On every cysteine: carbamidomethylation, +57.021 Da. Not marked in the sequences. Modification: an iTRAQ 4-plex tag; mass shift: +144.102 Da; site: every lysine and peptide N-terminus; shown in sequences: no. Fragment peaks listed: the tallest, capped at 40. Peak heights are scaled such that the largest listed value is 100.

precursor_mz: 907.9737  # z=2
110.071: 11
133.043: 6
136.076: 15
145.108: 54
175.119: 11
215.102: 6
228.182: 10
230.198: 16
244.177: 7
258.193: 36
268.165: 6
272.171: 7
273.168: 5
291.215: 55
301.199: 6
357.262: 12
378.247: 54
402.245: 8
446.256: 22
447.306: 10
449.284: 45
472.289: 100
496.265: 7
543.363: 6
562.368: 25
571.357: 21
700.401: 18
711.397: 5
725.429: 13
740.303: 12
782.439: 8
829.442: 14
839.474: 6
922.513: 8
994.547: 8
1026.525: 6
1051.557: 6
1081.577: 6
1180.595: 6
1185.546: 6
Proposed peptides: {"LVDVEEM(ox)NYLASK": 0.99}
Elemental formula: C74[13C]6H131N17[15N]2O26S
Bonds covered: 12 of 12
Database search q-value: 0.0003
Fragment ions:
110.071: 11 (?)
133.043: 6 (?)
136.076: 15 (imm. Y)
145.108: 54 (intact tag)
175.119: 11 (?)
215.102: 6 (int. VD)
228.182: 10 (?)
230.198: 16 (a1)
244.177: 7 (?)
258.193: 36 (b1)
268.165: 6 (?)
272.171: 7 (?)
273.168: 5 (?)
291.215: 55 (y1)
301.199: 6 (?)
357.262: 12 (b2)
378.247: 54 (y2)
402.245: 8 (?)
446.256: 22 (?)
447.306: 10 (?)
449.284: 45 (y3)
472.289: 100 (b3)
496.265: 7 (?)
543.363: 6 (a4)
562.368: 25 (y4)
571.357: 21 (b4)
700.401: 18 (b5)
711.397: 5 (?)
725.429: 13 (y5)
740.303: 12 (?)
782.439: 8 (?)
829.442: 14 (b6)
839.474: 6 (y6)
922.513: 8 (y7-CH4SO)
994.547: 8 (?)
1026.525: 6 (b8-CH4SO)
1051.557: 6 (y8-CH4SO)
1081.577: 6 (?)
1180.595: 6 (y9-CH4SO)
1185.546: 6 (?)

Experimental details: Species of origin: Mus musculus. Sample conditions: material: sperm; itraq mix: Cmtm4 knockout and wild type. The digesting enzyme was trypsin. Instrument for these spectra: Q Exactive.